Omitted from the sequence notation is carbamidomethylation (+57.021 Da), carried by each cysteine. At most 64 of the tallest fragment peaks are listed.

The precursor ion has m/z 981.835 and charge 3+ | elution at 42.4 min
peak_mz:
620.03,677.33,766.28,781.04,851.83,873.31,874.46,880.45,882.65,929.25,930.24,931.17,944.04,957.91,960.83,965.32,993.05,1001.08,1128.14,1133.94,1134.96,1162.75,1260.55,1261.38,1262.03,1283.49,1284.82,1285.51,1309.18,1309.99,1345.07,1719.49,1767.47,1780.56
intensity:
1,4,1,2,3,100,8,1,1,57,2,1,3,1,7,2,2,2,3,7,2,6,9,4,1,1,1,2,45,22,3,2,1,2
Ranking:
1) ASPAPPVGPALGQAQVNIM(ox)GFCKEFNAR (fairly confident, 90%)
Calculated monoisotopic mass: 2942.4531 Da; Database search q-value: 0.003; Protein match: Large ribosomal subunit protein uL11 (rplK, A0A2T5IJA7); Protein's organism: Trichococcus patagoniensis; Observed mass: 2942.483 Da
Annotated peaks: y24^3 873.31, y26^3 929.25, y24^2 1309.18, y23^2 1260.55, y20^2 1133.94, y21^2 1162.75, b8 677.33, y25^2 1345.07

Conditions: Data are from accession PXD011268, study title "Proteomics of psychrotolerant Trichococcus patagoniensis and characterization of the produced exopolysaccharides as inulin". Species of origin: Trichococcus patagoniensis. The sample: strain: DSM 18806T; material: cells; treatment: growth at 30 °C; extract: French press lysate, in-gel tryptic digest; fraction: gel slice d. Protein digestion was performed with trypsin. Mass spectrometer LTQ Orbitrap, fragmentation CID. Expect fragment mass errors of up to 0.5 m/z.